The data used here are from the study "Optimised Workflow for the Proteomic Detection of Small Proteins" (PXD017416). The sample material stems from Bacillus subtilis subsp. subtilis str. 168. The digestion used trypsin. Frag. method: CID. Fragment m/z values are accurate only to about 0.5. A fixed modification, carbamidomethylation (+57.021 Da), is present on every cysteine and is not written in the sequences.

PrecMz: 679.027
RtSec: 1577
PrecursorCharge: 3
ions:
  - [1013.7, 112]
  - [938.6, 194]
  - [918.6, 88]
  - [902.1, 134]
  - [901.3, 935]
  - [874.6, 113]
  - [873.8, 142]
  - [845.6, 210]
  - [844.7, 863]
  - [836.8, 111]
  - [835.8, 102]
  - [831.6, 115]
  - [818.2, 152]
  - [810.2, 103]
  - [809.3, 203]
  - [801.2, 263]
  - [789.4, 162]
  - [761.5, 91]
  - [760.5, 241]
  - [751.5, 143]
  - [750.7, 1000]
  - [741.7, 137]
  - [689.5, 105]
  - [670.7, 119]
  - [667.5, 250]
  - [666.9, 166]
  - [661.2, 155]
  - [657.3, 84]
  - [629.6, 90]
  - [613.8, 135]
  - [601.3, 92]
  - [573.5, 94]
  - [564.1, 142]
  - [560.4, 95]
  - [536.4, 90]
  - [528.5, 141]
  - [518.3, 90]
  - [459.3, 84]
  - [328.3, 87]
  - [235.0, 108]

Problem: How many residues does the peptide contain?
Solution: Peptide length = 19 residues.

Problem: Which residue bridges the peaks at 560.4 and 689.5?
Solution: A difference of 129.1 is observed; it matches glutamate (E), residue mass 129.0.

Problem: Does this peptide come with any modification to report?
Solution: No, nothing to report.

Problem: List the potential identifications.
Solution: YAISTPVEKQSAAETIAQK - 99%

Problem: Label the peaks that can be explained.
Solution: 459.3 y4+; 560.4 y5+; 689.5 y6+; 760.5 y7+; 831.6 y8+; 918.6 y9+; 750.7 y14++; 801.2 y15++; 844.7 y16++; 901.3 y17++; 601.3 y17+++; 235.0 b2+; 536.4 b5+; 328.3 y3-H2O+; 518.3 b5-H2O+; 761.5 y7+ M+1

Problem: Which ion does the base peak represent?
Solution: Ion: y14++. m/z: 750.7. Corresponds to the last 14 residues (PVEKQSAAETIAQK), charge 2+.

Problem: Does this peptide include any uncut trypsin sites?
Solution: Yes, 1: after K9.

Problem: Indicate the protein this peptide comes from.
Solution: Pyruvate dehydrogenase E1 component subunit alpha (pdhA, P21881), residues 207 to 225.